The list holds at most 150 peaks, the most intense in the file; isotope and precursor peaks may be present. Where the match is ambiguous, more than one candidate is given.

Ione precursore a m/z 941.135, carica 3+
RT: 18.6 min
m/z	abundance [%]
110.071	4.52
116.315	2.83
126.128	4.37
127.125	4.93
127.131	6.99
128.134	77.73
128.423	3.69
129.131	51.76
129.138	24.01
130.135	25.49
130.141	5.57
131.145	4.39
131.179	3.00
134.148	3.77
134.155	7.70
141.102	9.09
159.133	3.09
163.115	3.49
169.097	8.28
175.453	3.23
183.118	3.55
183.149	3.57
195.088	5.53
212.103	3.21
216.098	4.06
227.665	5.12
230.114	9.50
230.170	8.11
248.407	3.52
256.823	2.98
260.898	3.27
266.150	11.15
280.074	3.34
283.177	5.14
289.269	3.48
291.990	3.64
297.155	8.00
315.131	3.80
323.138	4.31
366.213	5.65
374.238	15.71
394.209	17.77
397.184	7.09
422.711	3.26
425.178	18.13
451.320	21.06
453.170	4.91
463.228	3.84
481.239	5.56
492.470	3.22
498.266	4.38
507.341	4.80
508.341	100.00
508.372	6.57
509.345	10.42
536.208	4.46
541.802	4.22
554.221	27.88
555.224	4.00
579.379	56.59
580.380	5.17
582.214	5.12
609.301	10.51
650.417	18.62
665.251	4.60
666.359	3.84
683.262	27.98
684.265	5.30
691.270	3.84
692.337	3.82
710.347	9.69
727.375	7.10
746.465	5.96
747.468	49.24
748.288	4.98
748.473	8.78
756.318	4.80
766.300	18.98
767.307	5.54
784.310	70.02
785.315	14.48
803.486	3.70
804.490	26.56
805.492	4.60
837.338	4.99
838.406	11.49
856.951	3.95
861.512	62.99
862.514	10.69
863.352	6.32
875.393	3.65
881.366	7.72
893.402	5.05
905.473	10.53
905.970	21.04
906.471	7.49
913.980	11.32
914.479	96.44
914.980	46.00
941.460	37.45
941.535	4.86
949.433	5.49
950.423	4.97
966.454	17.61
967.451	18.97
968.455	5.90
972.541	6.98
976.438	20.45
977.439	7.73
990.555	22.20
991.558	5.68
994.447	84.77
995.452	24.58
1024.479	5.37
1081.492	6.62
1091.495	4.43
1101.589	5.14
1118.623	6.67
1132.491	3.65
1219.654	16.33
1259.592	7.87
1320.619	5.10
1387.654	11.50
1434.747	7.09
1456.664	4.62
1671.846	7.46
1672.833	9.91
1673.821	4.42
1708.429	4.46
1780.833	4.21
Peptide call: TEGHEETPLPPAQSQTQEGGPAAGK[TMTpro]
Match probability: 0.99
Other possibilities: -
PTMs: a TMTpro tag on K25
Elemental formula: C113[13C]7H190N32[15N]2O44
Organism: Mus musculus
Order taken from the database: T1-H4, P11-A12, S14-Q15, T16-Q17
Ion assignments: 110.071 -> immonium H, 126.128 -> reporter, 127.125 -> reporter, 127.131 -> reporter, 128.134 -> reporter, 129.131 -> reporter, 129.138 -> reporter, 130.135 -> reporter, 130.141 -> reporter, 131.145 -> reporter, 134.148 -> reporter, 134.155 -> reporter, 141.102 -> PA-CO internal, 169.097 -> PA internal, 195.088 -> GH internal, 212.103 -> GGP internal, 216.098 -> QS internal, 230.114 -> QT internal, 266.150 -> PPA internal, 297.155 -> PAQ internal, 315.131 -> QEG internal, 374.238 -> y5++, 394.209 -> PPAQ internal, 397.184 -> a4+, 425.178 -> b4+, 451.320 -> y1+, 453.170 -> EGHE internal, 481.239 -> PPAQS internal, 508.341 -> y2+, 509.345 -> y2+ isotope, 536.208 -> b5-H2O+, 554.221 -> b5+, 555.224 -> b5+ isotope, 579.379 -> y3+, 580.380 -> y3+ isotope, 609.301 -> PPAQSQ internal, 650.417 -> y4+, 665.251 -> b6-H2O+, 683.262 -> b6+, 684.265 -> b6+ isotope, 747.468 -> y5+, 748.473 -> y5+ isotope, 756.318 -> a7+, 766.300 -> b7-H2O+, 767.307 -> b7-H2O+ isotope, 784.310 -> b7+, 785.315 -> b7+ isotope, 804.490 -> y6+, 805.492 -> y6+ isotope, 856.951 -> y15-H2O++, 861.512 -> y7+, 862.514 -> y7+ isotope, 863.352 -> b8-H2O+, 881.366 -> b8+, 905.473 -> y16-H2O++, 905.970 -> y16-NH3++, 906.471 -> y16-NH3++ isotope, 914.479 -> y16++, 914.980 -> y16++ isotope, 966.454 -> a9+, 967.451 -> a9+ isotope, 968.455 -> a9+ 2nd isotope, 972.541 -> y8-H2O+, 976.438 -> b9-H2O+, 977.439 -> b9-H2O+ isotope, 990.555 -> y8+, 991.558 -> y8+ isotope, 994.447 -> b9+, 995.452 -> b9+ isotope, 1091.495 -> b10+, 1101.589 -> y9-NH3+, 1219.654 -> y10+, 1259.592 -> b12+, 1387.654 -> b13+, 1434.747 -> y12+, 1456.664 -> b14-H2O+

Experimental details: Species sampled: Mus musculus. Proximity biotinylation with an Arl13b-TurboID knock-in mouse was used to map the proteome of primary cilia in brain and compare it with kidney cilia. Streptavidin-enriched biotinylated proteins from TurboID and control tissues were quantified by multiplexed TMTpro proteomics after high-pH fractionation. Sample conditions: extract: streptavidin-enriched biotinylated proteins; fraction: fraction 2. Enzymatic digestion was performed using trypsin. Fragmentation | HCD.